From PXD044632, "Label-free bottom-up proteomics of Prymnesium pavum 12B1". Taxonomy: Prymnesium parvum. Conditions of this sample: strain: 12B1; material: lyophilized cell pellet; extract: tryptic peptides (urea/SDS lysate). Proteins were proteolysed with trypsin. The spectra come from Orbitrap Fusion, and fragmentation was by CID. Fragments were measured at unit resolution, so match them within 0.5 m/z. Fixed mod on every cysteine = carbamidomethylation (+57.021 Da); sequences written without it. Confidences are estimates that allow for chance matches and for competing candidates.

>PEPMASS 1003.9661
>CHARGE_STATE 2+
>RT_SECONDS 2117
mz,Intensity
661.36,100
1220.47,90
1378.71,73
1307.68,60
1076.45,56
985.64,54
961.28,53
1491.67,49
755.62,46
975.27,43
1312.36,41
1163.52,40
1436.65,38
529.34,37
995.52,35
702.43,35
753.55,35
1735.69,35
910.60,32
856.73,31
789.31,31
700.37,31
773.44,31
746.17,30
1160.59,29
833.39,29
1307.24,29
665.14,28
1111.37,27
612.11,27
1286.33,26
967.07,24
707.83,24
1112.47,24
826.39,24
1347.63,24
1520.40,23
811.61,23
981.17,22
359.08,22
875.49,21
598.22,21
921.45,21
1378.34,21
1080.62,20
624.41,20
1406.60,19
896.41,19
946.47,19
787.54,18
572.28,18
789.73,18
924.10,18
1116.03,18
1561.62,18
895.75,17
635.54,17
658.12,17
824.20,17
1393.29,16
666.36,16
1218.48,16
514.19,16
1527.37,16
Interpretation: TTANQLASGSDTAQSSSQPR (99%)
Modifications: none | Explained intensity: 38% | Bond coverage: 10 of 19 | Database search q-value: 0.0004 | Stretches of unproven order: T1-Q5, T12-A13, S15-Q18, P19-R20
Explained peaks:
661.36 y6
789.31 y7
961.28 y9
1076.45 y10
1163.52 y11
1220.47 y12
1307.68 y13
1378.71 y14
1491.67 y15
746.17 y15²⁺
700.37 b7
787.54 b8
1218.48 b13
1735.69 b18
612.11 b6-NH3
826.39 b9-H2O